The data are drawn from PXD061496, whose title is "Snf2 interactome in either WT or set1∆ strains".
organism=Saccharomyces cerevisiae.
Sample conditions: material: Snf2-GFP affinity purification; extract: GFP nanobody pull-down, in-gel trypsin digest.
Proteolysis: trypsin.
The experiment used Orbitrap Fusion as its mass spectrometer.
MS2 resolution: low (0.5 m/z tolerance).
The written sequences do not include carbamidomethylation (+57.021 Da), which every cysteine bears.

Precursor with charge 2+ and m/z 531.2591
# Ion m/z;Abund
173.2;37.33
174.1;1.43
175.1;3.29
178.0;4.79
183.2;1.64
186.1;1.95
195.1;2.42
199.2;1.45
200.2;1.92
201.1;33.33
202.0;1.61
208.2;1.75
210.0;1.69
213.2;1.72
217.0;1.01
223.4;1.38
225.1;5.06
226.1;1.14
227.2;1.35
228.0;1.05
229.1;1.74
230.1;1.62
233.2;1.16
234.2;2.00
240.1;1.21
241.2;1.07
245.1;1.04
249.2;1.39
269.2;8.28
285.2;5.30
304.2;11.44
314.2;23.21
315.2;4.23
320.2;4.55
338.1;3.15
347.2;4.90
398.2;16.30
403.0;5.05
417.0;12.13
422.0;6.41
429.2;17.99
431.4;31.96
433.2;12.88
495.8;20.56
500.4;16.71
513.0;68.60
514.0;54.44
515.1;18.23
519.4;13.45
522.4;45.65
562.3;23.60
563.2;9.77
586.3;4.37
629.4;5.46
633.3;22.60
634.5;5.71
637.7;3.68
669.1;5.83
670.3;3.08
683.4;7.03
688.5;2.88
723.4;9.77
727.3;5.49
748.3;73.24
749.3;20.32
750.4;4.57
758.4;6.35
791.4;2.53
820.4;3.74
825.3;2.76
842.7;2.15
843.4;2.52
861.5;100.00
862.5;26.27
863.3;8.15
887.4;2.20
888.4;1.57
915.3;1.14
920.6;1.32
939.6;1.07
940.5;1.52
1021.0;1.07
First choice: SLLDAEEER
Confidence: 0.99
Formula: C43H72N12O19
Error: -0.0 ppm
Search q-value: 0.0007
Protein: Transcription regulatory protein SNF2 (SNF2, P22082)
Location: 1256-1264
Taxon: Saccharomyces cerevisiae
Neutral mass: 1060.504 Da
Order not fixed by the main ion series: S1-L2
Marked peaks:
mz,ion
173.2,a2
175.1,y1
201.1,b2
304.2,y2
314.2,b3
429.2,b4
431.4,y7^2+
433.2,y3
500.4,b5
522.4,precursor-H2O^2+
562.3,y4
563.2,y4 13C
629.4,b6
633.3,y5
634.5,y5 13C
748.3,y6
749.3,y6 13C
758.4,b7
843.4,y7-H2O
861.5,y7
862.5,y7 13C
887.4,b8
888.4,b8 13C